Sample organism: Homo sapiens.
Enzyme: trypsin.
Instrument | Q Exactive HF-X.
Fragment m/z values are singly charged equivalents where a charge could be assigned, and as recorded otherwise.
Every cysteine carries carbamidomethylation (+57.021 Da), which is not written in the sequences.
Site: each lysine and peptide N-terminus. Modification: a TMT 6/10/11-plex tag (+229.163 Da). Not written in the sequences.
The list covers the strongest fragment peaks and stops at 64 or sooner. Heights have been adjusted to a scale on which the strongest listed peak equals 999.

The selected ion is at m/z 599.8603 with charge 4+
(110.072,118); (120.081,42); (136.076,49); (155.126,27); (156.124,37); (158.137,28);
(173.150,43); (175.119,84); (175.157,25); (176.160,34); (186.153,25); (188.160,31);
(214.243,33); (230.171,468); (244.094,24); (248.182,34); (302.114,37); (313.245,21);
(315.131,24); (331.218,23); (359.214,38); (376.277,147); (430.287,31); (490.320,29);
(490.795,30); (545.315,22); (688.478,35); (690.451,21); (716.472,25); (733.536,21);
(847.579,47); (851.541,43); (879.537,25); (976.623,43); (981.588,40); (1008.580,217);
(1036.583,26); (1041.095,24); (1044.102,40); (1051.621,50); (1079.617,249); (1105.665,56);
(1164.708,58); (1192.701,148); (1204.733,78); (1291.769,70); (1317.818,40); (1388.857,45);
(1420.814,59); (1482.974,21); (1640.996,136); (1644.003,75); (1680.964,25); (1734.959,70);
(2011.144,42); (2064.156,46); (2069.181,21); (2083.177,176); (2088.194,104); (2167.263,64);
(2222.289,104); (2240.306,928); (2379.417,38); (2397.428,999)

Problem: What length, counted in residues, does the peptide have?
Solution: The peptide is 12 residues long.

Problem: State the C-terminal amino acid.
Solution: Lysine [K].

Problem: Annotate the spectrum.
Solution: y1 +K at 376.277; y2 +K at 733.536; y3 +N at 847.579; y4 +E at 976.623; y5 +E at 1105.665; y6 +V at 1204.733; y7 +I at 1317.818; y8 +A at 1388.857; y10 +YE at 1680.964; b1 +E at 359.214; b2 +K at 716.472; b3 +Y at 879.537; b4 +E at 1008.580; b5 +A at 1079.617; b6 +I at 1192.701; b7 +V at 1291.769; b8 +E at 1420.814; a1 at 331.218; a2 at 688.478; a3 at 851.541; a5 at 1051.621; a6 at 1164.708; imm. Y at 136.076; tag ion at 230.171

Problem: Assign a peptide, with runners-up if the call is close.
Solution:
1) EKYEAIVEENKK 0.99

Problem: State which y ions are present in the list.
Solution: y1, y2, y3, y4, y5, y6, y7, y8 and y10.

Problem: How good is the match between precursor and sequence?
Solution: Theoretical m/z = 599.8606, thus error = -0.5 ppm.